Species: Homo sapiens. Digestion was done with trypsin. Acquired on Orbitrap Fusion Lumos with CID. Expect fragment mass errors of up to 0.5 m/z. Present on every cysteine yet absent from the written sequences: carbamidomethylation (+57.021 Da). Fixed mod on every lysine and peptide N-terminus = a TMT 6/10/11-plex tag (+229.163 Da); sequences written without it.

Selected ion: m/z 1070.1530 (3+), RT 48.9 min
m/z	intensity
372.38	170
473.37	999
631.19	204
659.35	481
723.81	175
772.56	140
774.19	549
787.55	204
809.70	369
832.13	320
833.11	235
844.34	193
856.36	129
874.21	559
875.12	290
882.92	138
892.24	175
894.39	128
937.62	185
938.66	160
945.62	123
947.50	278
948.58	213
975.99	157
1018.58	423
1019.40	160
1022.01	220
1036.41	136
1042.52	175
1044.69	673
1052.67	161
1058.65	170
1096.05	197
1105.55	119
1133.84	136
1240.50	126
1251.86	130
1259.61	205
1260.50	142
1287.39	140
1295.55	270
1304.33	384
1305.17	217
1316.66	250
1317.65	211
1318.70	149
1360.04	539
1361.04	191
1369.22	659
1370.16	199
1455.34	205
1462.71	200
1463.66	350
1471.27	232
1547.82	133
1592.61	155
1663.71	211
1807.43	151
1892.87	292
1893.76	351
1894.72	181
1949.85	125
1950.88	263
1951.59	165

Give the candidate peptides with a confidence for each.
1. AAPSSEGDSCDGVEATEGPGSADTEEPK (0.99)

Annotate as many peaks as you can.
b2+ (372.38); y2+ (473.37); b6+ (772.56); y13++ (774.19); b14-H2O++ (787.55); y14++ (809.70); b15++ (832.13); y15++ (874.21); y6+ (947.50); y6+ isotope (948.58); y7+ (1018.58); y7+ isotope (1019.40); b20++ (1052.67); b21++ (1096.05); y8+ (1105.55); y10+ (1259.61); y10+ isotope (1260.50); b25++ (1304.33); y11+ (1316.66); y11+ isotope (1317.65); b26-H2O++ (1360.04); b13+ (1462.71); b17+ (1892.87); b17+ isotope (1893.76); b18+ (1949.85)

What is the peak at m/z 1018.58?
m/z 1018.58 is labelled y7+, which refers to the last 7 residues (ADTEEPK), charge 1+.

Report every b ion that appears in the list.
b2, b6, b13, b15, b17, b18, b20, b21 and b25.